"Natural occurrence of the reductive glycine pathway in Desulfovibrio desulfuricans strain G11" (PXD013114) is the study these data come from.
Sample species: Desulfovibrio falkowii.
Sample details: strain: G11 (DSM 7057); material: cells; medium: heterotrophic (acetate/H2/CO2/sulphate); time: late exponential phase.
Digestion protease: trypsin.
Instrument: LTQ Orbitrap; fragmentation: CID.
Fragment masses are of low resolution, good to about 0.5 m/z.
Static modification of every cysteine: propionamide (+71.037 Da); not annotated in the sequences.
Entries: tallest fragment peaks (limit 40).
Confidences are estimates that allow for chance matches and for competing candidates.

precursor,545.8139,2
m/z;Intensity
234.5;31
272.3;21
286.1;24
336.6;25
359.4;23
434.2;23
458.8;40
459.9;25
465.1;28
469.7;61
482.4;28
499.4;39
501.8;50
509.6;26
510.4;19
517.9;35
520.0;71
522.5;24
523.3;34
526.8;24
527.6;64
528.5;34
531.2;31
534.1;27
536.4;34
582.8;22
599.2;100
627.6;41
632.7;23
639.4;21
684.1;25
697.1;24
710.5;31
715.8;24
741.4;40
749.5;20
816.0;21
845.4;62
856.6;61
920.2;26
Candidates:
- AYDGLLVLAR 99%
Theoretical neutral mass: 1089.6182 Da
Precursor mass error: -4.6 ppm
Bonds covered: 5 of 9
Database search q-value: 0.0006
Taxon: Desulfovibrio falkowii
Order taken from the database: A1-Y2, G4-L5, L6-V7, A9-R10
Peak labels: 845.4 = b_8, 856.6 = y_8, 741.4 = y_7, 286.1 = y_5++, 359.4 = y_3